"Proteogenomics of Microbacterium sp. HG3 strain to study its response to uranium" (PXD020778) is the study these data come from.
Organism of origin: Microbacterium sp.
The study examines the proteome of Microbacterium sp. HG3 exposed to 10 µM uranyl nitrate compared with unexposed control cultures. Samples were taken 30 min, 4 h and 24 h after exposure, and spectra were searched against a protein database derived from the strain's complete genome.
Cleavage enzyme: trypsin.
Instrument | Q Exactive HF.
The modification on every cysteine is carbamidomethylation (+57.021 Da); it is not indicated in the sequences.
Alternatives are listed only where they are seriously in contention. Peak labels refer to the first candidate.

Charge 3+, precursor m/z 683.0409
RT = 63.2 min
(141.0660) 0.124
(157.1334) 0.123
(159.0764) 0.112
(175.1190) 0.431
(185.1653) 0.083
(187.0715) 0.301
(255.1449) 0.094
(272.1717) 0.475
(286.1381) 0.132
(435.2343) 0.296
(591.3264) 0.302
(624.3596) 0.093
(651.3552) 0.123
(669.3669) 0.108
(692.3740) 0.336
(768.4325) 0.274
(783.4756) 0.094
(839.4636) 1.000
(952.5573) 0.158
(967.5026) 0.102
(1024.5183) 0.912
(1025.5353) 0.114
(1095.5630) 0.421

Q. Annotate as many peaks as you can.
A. [(175.12, "y1 +R"), (272.17, "y2 +P"), (435.23, "y3 +Y"), (591.33, "y5 +GV"), (692.37, "y6 +T"), (967.50, "y8 +QF"), (1024.52, "y9 +G"), (1095.56, "y10 +A"), (669.37, "b7"), (768.43, "b8 +V"), (839.46, "b9 +A"), (952.56, "b10 +L"), (255.14, "y2-NH3"), (651.36, "b7-H2O"), (141.07, "internal-TG-H2O"), (159.08, "internal-TG")]

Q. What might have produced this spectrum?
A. TRVPAGSVALAGQFTGVYPR
Reliability: 99%